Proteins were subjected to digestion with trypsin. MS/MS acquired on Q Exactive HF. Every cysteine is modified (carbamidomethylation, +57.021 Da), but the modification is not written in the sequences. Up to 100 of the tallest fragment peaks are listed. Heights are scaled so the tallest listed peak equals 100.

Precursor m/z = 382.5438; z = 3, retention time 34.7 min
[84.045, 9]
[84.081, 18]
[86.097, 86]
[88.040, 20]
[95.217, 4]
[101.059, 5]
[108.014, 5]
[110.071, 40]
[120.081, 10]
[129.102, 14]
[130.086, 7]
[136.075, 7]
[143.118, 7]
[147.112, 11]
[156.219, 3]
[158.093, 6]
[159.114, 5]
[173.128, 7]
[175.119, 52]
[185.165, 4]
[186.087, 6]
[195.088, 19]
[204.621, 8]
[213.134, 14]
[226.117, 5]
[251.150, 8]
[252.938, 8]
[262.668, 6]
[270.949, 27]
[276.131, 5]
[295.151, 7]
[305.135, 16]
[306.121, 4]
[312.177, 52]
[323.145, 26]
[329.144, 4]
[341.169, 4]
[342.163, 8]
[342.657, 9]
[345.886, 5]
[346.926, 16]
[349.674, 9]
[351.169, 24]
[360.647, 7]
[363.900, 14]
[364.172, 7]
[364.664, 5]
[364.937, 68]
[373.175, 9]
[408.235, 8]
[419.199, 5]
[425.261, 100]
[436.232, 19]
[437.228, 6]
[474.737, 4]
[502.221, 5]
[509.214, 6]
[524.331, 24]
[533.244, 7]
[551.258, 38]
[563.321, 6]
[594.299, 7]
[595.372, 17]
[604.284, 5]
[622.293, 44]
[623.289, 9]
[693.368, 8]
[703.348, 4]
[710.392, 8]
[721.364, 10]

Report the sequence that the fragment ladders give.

The uncharged mass of the precursor at m/z 382.5438 (3+) is 1144.610 Da.

The y-ion series, read from the C-terminus, with a start of 19.018 (water plus a proton):
y1 175.119: +156.101 = R
y2 312.177: +137.058 = H
y3 425.261: +113.084 = L/I
y4 524.331: +99.070 = V
y5 595.372: +71.041 = A
y6 710.392: +115.020 = D
Spacing between the final y ion and MH+: 435.22 = unidentified residues

b ladder (N-terminus first), start = proton (1.007):
b2 195.088: +194.081 = a gap that could be G + H
b3 323.145: +128.057 = Q
b4 436.232: +113.087 = L/I
b5 551.258: +115.026 = D
b6 622.293: +71.035 = A
b7 721.364: +99.071 = V
Step from the final b ion to the whole peptide (MH+ - H2O): 406.24 = unidentified residues

So far the sequence reads [194.081 Da]QLDAVLHR, with masses in place of the unread parts. Any L could be I.

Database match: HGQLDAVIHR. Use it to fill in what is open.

194.081: HG, 194.080 by calculation
Whole peptide: calculated 1144.610 Da, measured 1144.610.

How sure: very strong
Marked peaks: Imm-Q-NH3 at 84.045, Imm-L/I at 86.097, Imm-D at 88.040, Imm-H at 110.071, y_1-NH3 at 158.093, y_1 at 175.119, int(GQ) at 186.087, b_2 at 195.088, y_3-NH3^2 at 204.621, y_3^2 at 213.134, int(IH) at 251.150, y_4^2 at 262.668, b_5^2 at 276.131, a_3 at 295.151, b_3-H2O at 305.135, b_3-NH3 at 306.121, y_2 at 312.177, b_3 at 323.145, y_3-NH3 at 408.235, b_4-NH3 at 419.199, y_3 at 425.261, b_4 at 436.232, y_4 at 524.331, b_5-H2O at 533.244, b_5 at 551.258, a_6 at 594.299, y_5 at 595.372, b_6-H2O at 604.284, b_6 at 622.293, y_6-NH3 at 693.368, b_7-H2O at 703.348, y_6 at 710.392, b_7 at 721.364